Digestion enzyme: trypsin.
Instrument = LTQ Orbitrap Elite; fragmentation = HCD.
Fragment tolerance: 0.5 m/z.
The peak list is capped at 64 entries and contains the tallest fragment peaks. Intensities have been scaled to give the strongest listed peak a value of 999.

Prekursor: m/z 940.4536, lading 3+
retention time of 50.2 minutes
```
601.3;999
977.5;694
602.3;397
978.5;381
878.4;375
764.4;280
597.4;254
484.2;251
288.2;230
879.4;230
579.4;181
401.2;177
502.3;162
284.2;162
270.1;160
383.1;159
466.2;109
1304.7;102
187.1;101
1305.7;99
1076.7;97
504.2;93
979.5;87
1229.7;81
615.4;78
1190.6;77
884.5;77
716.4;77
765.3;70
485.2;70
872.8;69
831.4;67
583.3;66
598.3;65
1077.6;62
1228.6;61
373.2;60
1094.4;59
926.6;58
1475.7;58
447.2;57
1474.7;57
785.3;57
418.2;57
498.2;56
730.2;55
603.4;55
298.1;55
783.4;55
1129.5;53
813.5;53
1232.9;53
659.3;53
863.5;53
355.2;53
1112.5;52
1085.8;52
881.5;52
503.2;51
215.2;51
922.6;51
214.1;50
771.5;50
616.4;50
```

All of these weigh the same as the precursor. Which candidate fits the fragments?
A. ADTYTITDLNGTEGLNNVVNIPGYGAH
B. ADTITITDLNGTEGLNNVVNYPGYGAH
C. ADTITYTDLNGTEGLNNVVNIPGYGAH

ADTITITDLNGTEGLNNVVNYPGYGAH (B). Tally of matched b and y ions: 8 for A, 20 for B and 10 for C.

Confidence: secure
Labelled peaks: b2 187.1; b3-H2O 270.1; y3 284.2; b3 288.2; a4 373.2; b4-H2O or y7^2 383.1; b4 401.2; y4 447.2; b5-H2O 484.2; b5-H2O+i 485.2; b5 502.3; b5+i 503.2; y5 504.2; y6-H2O 583.3; b6-H2O 597.4; b6-H2O+i 598.3; y6 601.3; y6+i 602.3; b6 615.4; b7 716.4; y7 764.4; y7+i 765.3; b8-H2O 813.5; b8 831.4; b17-H2O^2 863.5; y8 878.4; y8+i 879.4; y17^2 881.5; b9-H2O 926.6; y9 977.5; y9+i 978.5; y10 1076.7; y10+i 1077.6; y11 1190.6; y12 1304.7; y12+i 1305.7; y14 1474.7; y14+i 1475.7